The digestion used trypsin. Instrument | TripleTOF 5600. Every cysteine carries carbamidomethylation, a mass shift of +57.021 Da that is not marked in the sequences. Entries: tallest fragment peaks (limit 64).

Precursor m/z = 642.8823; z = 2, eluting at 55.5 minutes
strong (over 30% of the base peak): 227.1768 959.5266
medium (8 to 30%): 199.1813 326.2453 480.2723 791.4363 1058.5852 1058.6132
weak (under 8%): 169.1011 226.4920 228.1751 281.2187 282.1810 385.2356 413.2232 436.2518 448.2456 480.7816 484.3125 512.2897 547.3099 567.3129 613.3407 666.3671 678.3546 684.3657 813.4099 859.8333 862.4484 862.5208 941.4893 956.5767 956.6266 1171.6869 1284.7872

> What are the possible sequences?
  ILVPALMVTAEK | secure

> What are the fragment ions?
959.5266 is y9, 227.1768 is b2, 480.2723 is y9++, 1058.5852 is y10, 326.2453 is b3, 199.1813 is a2, 791.4363 is y7, 678.3546 is y6, 448.2456 is y4, 282.1810 is int(PAL), 547.3099 is y5, 413.2232 is int(PALM), 512.2897 is int(PALMV), 1171.6869 is y11, 613.3407 is int(PALMVT)

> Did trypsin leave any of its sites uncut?
The peptide contains none.

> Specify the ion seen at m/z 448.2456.
The ion observed at m/z 448.2456 is y4. It represents the last 4 residues (TAEK), charge 1+.

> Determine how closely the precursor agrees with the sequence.
The error is -1.7 ppm, given a calculated m/z of 642.8834.